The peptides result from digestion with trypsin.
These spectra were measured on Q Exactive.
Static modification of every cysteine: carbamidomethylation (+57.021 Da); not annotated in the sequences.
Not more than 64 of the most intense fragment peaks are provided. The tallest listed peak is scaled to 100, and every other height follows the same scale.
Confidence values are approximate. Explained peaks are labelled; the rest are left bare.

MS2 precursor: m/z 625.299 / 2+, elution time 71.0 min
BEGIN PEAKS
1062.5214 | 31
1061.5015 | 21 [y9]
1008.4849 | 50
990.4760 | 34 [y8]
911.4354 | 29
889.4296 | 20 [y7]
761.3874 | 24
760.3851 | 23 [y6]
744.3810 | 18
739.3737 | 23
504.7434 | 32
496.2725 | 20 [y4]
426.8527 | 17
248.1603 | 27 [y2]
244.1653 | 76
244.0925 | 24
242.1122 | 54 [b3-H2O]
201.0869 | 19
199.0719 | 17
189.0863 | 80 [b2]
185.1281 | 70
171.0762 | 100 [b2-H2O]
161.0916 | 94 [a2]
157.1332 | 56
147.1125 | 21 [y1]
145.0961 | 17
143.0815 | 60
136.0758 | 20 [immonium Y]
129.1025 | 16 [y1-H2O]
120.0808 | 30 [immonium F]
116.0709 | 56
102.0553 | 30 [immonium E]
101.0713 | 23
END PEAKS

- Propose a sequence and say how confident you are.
  STATETYTFTK
Confidence: 99%

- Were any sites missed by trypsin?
  No missed sites.

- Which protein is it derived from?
  glutamate-1-semialdehyde 2,1-aminomutase (THAPS_258111, B5YMQ0, Thalassiosira pseudonana), residues 33 to 43.

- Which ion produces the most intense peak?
  The peak at m/z 171.0762 belongs to b2-H2O, i.e. the first 2 residues (ST), charge 1+ after loss of water.

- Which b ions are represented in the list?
  b2.